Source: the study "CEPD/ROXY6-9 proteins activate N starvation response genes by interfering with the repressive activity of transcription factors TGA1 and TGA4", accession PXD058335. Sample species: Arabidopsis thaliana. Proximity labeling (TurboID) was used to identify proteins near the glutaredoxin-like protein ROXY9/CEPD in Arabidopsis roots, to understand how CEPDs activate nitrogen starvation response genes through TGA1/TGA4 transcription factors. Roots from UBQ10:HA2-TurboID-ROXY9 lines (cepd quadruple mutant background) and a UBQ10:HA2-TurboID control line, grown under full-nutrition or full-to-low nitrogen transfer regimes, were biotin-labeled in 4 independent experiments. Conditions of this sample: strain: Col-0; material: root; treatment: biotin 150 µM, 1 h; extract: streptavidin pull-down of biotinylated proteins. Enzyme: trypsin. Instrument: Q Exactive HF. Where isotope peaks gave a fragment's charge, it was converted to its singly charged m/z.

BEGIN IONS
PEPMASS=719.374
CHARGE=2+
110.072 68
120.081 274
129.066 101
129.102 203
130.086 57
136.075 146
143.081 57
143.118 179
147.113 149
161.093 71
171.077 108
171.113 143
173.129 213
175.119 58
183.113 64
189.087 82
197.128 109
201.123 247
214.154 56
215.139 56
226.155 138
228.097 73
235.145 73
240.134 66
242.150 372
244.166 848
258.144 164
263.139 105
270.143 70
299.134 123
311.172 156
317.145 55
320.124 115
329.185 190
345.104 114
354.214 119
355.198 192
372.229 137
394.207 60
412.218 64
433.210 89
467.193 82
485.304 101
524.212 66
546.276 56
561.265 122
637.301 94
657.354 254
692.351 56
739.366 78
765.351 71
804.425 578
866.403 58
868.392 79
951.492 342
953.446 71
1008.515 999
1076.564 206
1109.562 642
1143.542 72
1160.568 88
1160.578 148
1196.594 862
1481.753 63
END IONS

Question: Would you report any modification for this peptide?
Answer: Yes. Modification entry: carbamidomethylation on D9.

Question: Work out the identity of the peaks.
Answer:
1008.52 → y8
1196.59 → y10
244.17 → y2
1109.56 → y9
804.43 → y6
242.15 → b3
951.49 → y7
120.08 → immonium F
657.35 → y5
201.12 → internal-IS
173.13 → internal-IS-CO
129.10 → y1-H2O
355.20 → y3-NH3
329.19 → b4
143.12 → internal-GI-CO
258.14 → internal-GIS
311.17 → b4-H2O
147.11 → y1
171.11 → internal-GI
226.16 → y2-H2O
561.27 → internal-FD[Carbamidomethyl]LQ
354.21 → y3-H2O
320.12 → internal-FD[Carbamidomethyl]
171.08 → internal-ST-H2O
485.30 → y4
129.07 → b2
433.21 → internal-FD[Carbamidomethyl]L
189.09 → internal-ST
467.19 → internal-FFD[Carbamidomethyl]
161.09 → internal-ST-CO
524.21 → internal-GFFD[Carbamidomethyl]
240.13 → internal-GIS-H2O
412.22 → b5-H2O
183.11 → internal-IS-H2O
394.21 → y6-NH3++
130.09 → y1-NH3
214.15 → a3
546.28 → y9-H2O++

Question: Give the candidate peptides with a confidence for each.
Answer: AGISTGFFD[Carbamidomethyl]LQPK
Estimated probability: 90%
Competing matches: none

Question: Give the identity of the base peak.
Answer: The peak at m/z 1008.515 is y8: the last 8 residues (GFFDLQPK), charge 1+.

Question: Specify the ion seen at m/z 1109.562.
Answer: m/z 1109.562 = y9; the last 9 residues (TGFFDLQPK), charge 1+.

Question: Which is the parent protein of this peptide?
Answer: Phenylalanine ammonia-lyase 2 (PAL2, P45724), residues 242 to 254; number of other genes with the same peptide: 2.

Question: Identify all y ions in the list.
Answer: y1, y2, y4, y5, y6, y7, y8, y9 and y10.